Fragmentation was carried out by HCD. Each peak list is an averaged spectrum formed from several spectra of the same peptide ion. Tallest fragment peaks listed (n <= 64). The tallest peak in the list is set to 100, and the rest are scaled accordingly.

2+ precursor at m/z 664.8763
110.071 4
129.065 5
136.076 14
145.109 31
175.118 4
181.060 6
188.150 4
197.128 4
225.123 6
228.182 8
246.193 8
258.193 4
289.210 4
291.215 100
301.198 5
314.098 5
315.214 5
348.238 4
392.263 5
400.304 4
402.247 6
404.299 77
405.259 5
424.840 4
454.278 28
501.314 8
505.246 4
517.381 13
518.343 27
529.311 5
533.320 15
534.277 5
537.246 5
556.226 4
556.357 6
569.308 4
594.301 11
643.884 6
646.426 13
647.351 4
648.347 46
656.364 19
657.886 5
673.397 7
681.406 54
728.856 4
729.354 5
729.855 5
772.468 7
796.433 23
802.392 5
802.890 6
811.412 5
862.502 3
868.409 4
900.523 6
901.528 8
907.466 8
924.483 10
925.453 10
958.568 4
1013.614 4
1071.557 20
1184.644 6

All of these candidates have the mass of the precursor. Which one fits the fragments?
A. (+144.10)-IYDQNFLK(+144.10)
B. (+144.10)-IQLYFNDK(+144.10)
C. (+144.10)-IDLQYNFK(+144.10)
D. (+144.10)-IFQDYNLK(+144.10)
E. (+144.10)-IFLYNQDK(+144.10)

Answer D: (+144.10)-IFQDYNLK(+144.10). The counts of b and y ions that match are 5 for A, 3 for B, 3 for C, 13 for D and 9 for E.

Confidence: 99%
Peak identities:
ion	m/z
immonium Y	136.076
intact tag	145.109
b(1)	258.193
y(1)	291.215
y(2)	404.299
b(2)	405.259
y(3)-NH3	501.314
y(3)	518.343
b(3)	533.320
b(4)	648.347
prec-NH3++	656.364
y(4)	681.406
y(5)	796.433
b(5)	811.412
y(6)	924.483
b(6)	925.453
y(7)	1071.557